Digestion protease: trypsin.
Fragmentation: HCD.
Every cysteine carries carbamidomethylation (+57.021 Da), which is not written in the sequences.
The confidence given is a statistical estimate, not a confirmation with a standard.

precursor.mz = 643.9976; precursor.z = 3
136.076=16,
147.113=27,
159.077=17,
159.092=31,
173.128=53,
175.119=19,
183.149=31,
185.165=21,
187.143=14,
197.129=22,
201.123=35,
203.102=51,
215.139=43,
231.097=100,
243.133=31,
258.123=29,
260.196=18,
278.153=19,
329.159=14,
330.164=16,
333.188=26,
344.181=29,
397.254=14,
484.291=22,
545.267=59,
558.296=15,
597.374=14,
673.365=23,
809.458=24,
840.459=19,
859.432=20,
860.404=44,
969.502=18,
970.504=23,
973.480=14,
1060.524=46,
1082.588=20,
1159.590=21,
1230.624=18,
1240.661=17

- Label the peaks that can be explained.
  {"y1": 175.12, "y3": 333.19, "y5": 545.27, "y6": 673.37, "y7": 859.43, "y8": 973.48, "y9": 1060.52, "y10": 1159.59, "y11": 1230.62, "b2": 231.10, "b3": 344.18, "a2": 203.10, "SA internal": 159.08, "EL-CO internal": 215.14, "EL internal": 243.13, "AW internal": 258.12, "AWA internal": 329.16, "immonium W": 159.09}

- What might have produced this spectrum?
  TELVAWAVSNWKPDSAR [firm, 99%]

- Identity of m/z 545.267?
  m/z 545.267 = y5; the last 5 residues (PDSAR), charge 1+.

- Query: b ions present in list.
  b2 and b3.

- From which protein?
  3-galactosyl-N-acetylglucosaminide 4-alpha-L-fucosyltransferase FUT3 (FUT3, P21217), residues 190 to 206; the same sequence is also encoded elsewhere (other genes: 1).

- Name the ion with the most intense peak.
  m/z 231.097 = b2; the first 2 residues (TE), charge 1+.